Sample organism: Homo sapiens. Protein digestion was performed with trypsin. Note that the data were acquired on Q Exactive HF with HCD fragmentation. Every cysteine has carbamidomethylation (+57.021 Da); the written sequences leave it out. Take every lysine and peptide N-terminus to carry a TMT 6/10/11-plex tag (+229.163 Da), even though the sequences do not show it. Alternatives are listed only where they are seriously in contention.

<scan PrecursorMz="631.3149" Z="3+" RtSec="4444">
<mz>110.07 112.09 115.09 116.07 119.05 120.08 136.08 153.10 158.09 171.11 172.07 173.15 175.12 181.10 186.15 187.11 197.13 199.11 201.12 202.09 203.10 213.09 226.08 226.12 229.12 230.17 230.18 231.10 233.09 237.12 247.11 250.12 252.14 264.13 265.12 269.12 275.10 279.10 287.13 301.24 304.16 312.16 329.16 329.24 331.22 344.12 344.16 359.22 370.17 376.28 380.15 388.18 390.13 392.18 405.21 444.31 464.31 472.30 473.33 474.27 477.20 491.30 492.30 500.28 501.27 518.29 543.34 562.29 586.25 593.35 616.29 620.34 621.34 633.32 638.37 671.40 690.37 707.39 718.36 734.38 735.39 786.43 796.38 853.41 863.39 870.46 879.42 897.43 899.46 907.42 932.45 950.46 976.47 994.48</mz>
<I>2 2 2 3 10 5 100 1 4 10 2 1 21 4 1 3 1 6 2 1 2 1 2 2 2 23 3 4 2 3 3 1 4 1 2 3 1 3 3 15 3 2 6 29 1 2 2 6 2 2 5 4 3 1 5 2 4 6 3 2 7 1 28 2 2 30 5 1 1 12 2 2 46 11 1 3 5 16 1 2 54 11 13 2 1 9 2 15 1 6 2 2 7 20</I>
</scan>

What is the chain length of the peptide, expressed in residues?
13 residues.

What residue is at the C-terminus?
R (arginine).

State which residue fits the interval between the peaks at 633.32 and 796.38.
Observed difference: 163.06. Matching residue: tyrosine (Y). Residue mass: 163.06.

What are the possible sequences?
VYENYPTYDLTER [almost certain]

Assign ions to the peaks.
imm(R-NH3) (112.09), imm(Y) (136.08), y1-NH3 (158.09), int PT-CO (171.11), y1 (175.12), int PT-H2O (181.10), int PT (199.11), int DL-CO (201.12), int TE-CO (203.10), int TE-H2O (213.09), int DL (229.12), cleaved tag (230.17), int TE (231.10), int TY-CO (237.12), int TY-H2O (247.11), int TY (265.12), int YD (279.10), y2-NH3 (287.13), a1 (301.24), y2 (304.16), b1 (329.24), int TYD (380.15), y3-NH3 (388.18), int YDL (392.18), y3 (405.21), a2 (464.31), int PTYD (477.20), b2 (492.30), y4-H2O (500.28), y4-NH3 (501.27), y4 (518.29), a3 (593.35), y5-NH3 (616.29), b3 (621.34), y5 (633.32), a4 (707.39), b4-NH3 (718.36), b4 (735.39), y6 (796.38), y7-H2O (879.42), y7 (897.43), y8-H2O (976.47), y8 (994.48)

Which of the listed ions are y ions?
y1, y2, y3, y4, y5, y6, y7 and y8.

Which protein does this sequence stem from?
Protein DEK (DEK, P35659), residues 350 to 362.